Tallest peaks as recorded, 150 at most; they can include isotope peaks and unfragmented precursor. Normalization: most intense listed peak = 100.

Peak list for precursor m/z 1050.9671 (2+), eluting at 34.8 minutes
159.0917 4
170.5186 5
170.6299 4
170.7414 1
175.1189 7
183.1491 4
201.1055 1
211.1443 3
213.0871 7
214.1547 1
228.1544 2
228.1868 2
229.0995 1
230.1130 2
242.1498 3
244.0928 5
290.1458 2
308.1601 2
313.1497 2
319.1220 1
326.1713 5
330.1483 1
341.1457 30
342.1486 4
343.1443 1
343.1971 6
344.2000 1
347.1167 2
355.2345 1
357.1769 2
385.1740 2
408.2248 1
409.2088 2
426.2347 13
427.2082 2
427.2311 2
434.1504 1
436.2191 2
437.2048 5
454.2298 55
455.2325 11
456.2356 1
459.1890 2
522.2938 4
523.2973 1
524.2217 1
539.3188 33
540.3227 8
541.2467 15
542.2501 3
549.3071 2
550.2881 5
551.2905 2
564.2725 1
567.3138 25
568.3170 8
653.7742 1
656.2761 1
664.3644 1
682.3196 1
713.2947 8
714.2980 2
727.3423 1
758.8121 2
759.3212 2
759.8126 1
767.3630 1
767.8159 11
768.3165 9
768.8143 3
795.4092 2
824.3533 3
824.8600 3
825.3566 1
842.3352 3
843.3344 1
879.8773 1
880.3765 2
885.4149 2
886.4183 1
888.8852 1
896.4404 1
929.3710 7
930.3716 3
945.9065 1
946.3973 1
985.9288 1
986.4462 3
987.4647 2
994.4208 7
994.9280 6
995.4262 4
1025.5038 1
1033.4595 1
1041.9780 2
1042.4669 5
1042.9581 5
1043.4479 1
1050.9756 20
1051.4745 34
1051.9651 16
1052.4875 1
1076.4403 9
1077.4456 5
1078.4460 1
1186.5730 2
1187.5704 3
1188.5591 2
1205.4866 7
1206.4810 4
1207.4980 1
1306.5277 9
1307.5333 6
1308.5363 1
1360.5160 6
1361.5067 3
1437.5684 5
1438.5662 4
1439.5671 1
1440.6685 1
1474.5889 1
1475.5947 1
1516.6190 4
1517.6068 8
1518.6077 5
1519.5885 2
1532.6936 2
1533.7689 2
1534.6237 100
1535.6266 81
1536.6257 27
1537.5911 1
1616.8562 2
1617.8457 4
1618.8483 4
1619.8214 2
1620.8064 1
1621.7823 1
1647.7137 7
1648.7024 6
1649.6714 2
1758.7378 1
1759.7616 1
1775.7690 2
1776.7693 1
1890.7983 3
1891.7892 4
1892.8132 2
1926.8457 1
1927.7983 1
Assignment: LPDQLPMTEFSEGDNHDR (confidence 0.99)
Modifications: none
Monoisotopic mass: 2099.9218 Da
Share of listed intensity explained: 83%
Cleavages seen: 17 of 17
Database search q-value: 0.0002
Protein match: Clusterin (CLU, Q29482)
Protein positions: 265-282
Taxon: Equus caballus
Precursor neutral mass: 2099.920 Da
Fragment ions: y1 at 175.1189 | a2 at 183.1491 | internal-PM-CO at 201.1055 | b2 at 211.1443 | internal-PD at 213.0871 | internal-QL-CO at 214.1547 | internal-PM at 229.0995 | internal-QL at 242.1498 | internal-DQ at 244.0928 | y2 at 290.1458 | b3-H2O at 308.1601 | b3 at 326.1713 | internal-PMT at 330.1483 | internal-PDQ at 341.1457 | internal-PDQ 13C at 342.1486 | internal-DQL at 357.1769 | a4 at 426.2347 | y3 at 427.2082 | b4-H2O at 436.2191 | b4-NH3 at 437.2048 | b4 at 454.2298 | b4 13C at 455.2325 | b4 13C2 at 456.2356 | internal-PMTE at 459.1890 | y4-NH3 at 524.2217 | a5 at 539.3188 | a5 13C at 540.3227 | y4 at 541.2467 | y4 13C at 542.2501 | b5-H2O at 549.3071 | b5-NH3 at 550.2881 | b5-NH3 13C at 551.2905 | b5 at 567.3138 | b5 13C at 568.3170 | y11 2+ at 653.7742 | y5 at 656.2761 | b6 at 664.3644 | internal-PDQLPM at 682.3196 | y6 at 713.2947 | y6 13C at 714.2980 | y13-H2O 2+ at 758.8121 | y13 2+ at 767.8159 | y13 2+ 13C at 768.3165 | y13 2+ 13C2 at 768.8143 | b7 at 795.4092 | y14 2+ at 824.3533 | y14 2+ 13C at 824.8600 | y14 2+ 13C2 at 825.3566 | y7 at 842.3352 | y7 13C at 843.3344 | y15-NH3 2+ at 879.8773 | y15-NH3 2+ 13C at 880.3765 | y8 at 929.3710 | y8 13C at 930.3716 | y16 2+ at 945.9065 | y17 2+ at 994.4208 | y17 2+ 13C at 994.9280 | y17 2+ 13C2 at 995.4262 | b9 at 1025.5038 | prec-NH3 2+ at 1042.4669 | prec 2+ at 1050.9756 | prec 2+ 13C at 1051.4745 | y9 at 1076.4403 | y9 13C at 1077.4456 | y9 13C2 at 1078.4460 | y10 at 1205.4866 | y10 13C at 1206.4810 | y11 at 1306.5277 | y11 13C at 1307.5333 | y11 13C2 at 1308.5363 | y12 at 1437.5684 | y12 13C at 1438.5662 | y12 13C2 at 1439.5671 | y13-H2O at 1516.6190 | y13-NH3 at 1517.6068 | y13-NH3 13C at 1518.6077 | y13 at 1534.6237 | y13 13C at 1535.6266 | y13 13C2 at 1536.6257 | y14 at 1647.7137 | y15-NH3 at 1758.7378 | y15 at 1775.7690 | y15 13C at 1776.7693 | y16 at 1890.7983 | y16 13C at 1891.7892

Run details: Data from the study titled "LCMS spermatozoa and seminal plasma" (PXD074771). The sample analysed here came from Equus caballus. Paired proteomic comparison of seminal plasma and spermatozoa fractions obtained from the same ejaculates of adult stallions. The aim is to compare abundance-based functional specialization between the two semen compartments. Sample conditions: material: seminal plasma. The protease used was trypsin. Fragmentation by HCD; spectra measured on Q Exactive HF.